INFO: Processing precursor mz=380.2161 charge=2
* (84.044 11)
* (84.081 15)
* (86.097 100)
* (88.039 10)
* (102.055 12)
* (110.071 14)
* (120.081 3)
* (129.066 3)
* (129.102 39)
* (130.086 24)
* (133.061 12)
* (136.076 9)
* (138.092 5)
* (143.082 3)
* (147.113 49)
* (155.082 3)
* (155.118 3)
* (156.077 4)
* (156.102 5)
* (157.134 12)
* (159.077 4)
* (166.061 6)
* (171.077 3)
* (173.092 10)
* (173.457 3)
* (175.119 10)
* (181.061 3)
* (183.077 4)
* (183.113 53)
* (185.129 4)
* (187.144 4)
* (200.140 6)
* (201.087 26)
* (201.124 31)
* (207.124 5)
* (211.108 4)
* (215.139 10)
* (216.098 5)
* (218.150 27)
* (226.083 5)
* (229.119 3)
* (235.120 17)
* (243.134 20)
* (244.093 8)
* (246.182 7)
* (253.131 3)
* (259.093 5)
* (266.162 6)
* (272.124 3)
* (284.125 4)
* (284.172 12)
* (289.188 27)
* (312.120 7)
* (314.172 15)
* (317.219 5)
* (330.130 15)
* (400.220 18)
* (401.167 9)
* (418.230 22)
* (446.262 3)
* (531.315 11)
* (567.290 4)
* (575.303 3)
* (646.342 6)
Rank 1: LAEEAVK
Chance of being right: 40%
Next best: LAEDIAK (confidence 30%); LAEVEAK (confidence 20%)
Measured neutral mass: 758.418 Da
Interpreted peaks, taking the likeliest candidate: {"y1": 147.113, "y2": 246.182, "y3": 317.219, "y4": 446.262, "y5": 575.303, "y6": 646.342, "b2": 185.129, "b3": 314.172, "y1-H2O": 129.102, "y1-NH3": 130.086, "a2": 157.134, "internal AEE-H2O": 312.120, "internal AEE": 330.130, "internal AEEA": 401.167, "imm(E-H2O)": 84.044, "imm(K-NH3)": 84.081, "imm(L/I)": 86.097, "imm(E)": 102.055}

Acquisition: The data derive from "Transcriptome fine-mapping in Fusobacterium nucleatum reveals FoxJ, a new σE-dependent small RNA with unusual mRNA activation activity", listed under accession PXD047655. Biological source: Fusobacterium nucleatum subsp. nucleatum ATCC 23726. The sample: strain: ATCC 23726; material: cells; genome: NZ_CP028109.1. Enzymatic digestion was performed using trypsin. MS instrument: Orbitrap Fusion | fragmentation: HCD.